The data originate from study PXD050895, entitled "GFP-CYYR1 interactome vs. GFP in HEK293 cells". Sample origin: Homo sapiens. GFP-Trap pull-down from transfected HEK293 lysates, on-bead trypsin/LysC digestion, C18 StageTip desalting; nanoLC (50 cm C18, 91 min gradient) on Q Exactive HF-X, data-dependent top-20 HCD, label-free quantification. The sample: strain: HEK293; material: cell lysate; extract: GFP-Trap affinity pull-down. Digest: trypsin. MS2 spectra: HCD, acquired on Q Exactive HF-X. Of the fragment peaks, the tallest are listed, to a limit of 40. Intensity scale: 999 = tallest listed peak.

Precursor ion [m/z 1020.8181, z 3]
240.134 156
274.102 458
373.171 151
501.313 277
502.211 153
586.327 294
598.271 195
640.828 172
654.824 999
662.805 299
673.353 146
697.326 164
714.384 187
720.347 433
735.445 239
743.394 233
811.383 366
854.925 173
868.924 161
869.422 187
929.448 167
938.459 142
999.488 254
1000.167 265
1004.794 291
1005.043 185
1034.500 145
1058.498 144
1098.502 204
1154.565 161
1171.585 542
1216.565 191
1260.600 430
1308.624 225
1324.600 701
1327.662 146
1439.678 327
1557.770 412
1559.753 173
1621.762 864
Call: SADVEKLADELHMPSLPEMM[+15.9949]FGDNVLR
Conf.: 0.60
Other candidates: SADVEKLADELHMPSLPEM[+15.9949]MFGDNVLR - 0.40
The fragments leave the site open.
From protein: TIP41-like protein (TIPRL, O75663)
Protein's organism: Homo sapiens
Annotated peaks, taking the likeliest candidate: 274.102 = b3, 373.171 = b4, 501.313 = y4, 502.211 = b5, 654.824 = b12++, 662.805 = y11++, 673.353 = y6, 720.347 = b13++, 743.394 = b7, 811.383 = y14++, 868.924 = b16++, 869.422 = b16++ isotope, 929.448 = b9, 999.488 = precursor-CH4SO+++, 1034.500 = y9-CH4SO, 1058.498 = b10, 1098.502 = y9, 1154.565 = b11-NH3, 1171.585 = b11, 1260.600 = y11-CH4SO, 1308.624 = b12, 1324.600 = y11, 1439.678 = b13, 1557.770 = y14-CH4SO, 1621.762 = y14